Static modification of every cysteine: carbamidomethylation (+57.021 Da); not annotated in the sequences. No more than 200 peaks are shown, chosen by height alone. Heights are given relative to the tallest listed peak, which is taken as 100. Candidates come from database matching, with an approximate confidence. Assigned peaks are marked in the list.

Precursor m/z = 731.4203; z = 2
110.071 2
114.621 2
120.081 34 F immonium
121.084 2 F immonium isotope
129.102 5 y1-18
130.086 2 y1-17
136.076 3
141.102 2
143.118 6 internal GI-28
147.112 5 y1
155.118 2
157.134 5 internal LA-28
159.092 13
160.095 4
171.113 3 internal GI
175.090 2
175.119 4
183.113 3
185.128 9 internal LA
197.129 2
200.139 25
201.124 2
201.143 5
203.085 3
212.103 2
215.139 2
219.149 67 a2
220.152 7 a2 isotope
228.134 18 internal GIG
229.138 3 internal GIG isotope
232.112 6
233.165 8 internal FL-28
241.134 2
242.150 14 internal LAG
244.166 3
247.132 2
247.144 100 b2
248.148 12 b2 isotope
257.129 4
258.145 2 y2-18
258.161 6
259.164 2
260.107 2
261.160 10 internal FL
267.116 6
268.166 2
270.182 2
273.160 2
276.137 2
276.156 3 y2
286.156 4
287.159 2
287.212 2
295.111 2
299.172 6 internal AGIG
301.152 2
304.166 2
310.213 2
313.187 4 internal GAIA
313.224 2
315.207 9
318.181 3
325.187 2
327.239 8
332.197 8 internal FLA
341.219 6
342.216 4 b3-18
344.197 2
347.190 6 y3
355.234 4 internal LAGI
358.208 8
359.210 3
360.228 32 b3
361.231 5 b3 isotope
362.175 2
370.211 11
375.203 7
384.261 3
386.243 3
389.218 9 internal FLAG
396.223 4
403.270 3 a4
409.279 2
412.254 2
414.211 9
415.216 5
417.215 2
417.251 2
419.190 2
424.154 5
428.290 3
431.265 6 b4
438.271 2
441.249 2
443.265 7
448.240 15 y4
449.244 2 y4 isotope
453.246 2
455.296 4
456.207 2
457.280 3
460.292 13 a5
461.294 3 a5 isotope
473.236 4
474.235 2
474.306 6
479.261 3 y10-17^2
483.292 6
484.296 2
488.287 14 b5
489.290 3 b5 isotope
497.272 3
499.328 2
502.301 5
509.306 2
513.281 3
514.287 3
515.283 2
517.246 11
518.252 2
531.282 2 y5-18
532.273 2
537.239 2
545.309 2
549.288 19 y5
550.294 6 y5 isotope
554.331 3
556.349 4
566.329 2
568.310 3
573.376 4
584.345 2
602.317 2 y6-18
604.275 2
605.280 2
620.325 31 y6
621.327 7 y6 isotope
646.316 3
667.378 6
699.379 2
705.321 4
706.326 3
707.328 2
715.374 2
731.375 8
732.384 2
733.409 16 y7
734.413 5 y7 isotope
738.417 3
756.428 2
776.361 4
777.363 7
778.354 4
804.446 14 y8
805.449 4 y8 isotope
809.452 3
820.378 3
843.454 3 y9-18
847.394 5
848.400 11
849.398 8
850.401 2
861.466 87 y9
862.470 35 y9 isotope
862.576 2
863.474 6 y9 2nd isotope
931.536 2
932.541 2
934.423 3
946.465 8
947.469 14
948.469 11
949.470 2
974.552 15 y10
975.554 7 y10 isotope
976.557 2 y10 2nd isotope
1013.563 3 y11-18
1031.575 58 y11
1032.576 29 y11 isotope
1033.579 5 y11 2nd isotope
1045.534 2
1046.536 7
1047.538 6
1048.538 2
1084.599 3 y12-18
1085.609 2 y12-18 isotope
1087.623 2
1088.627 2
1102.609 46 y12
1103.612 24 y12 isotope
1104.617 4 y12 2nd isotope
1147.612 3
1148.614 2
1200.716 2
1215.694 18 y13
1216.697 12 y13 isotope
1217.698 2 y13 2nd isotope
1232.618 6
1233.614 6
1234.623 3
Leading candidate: VFLAGIGAIATTAEK 99%
Modifications: none
Calculated mass: 1460.8239 Da
Precursor error: +1.5 ppm
Matched intensity: 64%
Backbone bonds with an ion: 13 of 14
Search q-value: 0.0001
Species: Dehalobacter restrictus
Precursor neutral mass: 1460.826 Da
Residues the ladder does not order: V1-F2

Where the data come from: The origin of the sample is Dehalobacter restrictus. The protease used was trypsin. Note that the data were acquired on Orbitrap Exploris 480 with HCD fragmentation.